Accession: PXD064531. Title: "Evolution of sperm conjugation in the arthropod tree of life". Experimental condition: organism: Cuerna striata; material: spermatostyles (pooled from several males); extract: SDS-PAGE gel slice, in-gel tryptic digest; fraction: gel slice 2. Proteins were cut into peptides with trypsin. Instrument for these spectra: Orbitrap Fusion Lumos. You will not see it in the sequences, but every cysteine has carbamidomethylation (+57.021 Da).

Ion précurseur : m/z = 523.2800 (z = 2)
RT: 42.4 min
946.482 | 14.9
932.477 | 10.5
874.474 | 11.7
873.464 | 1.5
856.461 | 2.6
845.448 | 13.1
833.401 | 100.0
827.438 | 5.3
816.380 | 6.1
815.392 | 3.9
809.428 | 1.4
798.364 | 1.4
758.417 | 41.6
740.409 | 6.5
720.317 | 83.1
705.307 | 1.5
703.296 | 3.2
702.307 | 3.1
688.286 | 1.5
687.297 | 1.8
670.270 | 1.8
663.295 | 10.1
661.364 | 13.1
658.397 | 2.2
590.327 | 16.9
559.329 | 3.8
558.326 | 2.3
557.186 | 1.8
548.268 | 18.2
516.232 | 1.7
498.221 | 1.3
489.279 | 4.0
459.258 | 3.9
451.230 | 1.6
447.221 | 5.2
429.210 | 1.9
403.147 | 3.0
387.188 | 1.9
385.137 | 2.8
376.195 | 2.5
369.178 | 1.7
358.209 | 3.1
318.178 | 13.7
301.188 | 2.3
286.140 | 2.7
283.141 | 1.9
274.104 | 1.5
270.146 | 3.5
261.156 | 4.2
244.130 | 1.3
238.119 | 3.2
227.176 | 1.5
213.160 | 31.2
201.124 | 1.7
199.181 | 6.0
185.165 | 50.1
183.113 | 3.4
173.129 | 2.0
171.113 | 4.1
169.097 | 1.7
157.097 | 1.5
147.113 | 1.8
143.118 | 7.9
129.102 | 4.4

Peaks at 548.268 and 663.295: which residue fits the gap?
It works out to 115.027, which fits aspartate (D) (residue mass 115.027).

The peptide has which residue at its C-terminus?
Lysine, symbol K.

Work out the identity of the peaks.
129.102 is y1-H2O, 147.113 is y1, 185.165 is a2, 199.181 is int(LI-CO), 213.160 is b2, 227.176 is int(LI), 244.130 is y2-NH3, 261.156 is y2, 274.104 is int(GDT), 318.178 is y3, 403.147 is int(GDTE), 429.210 is y4-H2O, 447.221 is y4, 548.268 is y5, 663.295 is y6, 702.307 is y7-H2O, 703.296 is y7-NH3, 720.317 is y7, 815.392 is y8-H2O, 816.380 is y8-NH3, 833.401 is y8, 946.482 is y9

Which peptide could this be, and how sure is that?
VLIGDTEGNK, 0.99
Further peaks fit a co-eluting peptide: AVDTVVTGPGK (2+), giving 171.113 is b2, 286.140 is b3, 301.188 is y3, 358.209 is y4, 387.188 is b4, 459.258 is y5, 558.326 is y6, 873.464 is y9